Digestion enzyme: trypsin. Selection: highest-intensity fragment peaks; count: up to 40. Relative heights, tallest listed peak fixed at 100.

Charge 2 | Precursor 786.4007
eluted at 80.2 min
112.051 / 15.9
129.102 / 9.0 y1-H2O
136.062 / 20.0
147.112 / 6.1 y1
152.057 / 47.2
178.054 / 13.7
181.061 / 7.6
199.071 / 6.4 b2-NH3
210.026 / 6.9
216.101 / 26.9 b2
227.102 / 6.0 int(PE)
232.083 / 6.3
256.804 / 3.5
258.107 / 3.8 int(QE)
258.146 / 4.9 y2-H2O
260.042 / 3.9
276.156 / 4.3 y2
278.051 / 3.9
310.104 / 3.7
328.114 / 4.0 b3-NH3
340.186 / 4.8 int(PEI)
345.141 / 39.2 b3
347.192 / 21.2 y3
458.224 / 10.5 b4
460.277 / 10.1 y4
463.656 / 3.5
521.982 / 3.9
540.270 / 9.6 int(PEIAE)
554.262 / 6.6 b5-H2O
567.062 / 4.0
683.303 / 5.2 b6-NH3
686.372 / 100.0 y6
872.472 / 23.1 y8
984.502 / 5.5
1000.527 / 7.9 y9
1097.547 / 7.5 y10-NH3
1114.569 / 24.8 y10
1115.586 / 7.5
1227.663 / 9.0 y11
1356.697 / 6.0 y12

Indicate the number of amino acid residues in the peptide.
Residues: 14.

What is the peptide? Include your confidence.
SQELNQSVPEIAEK, probability 99%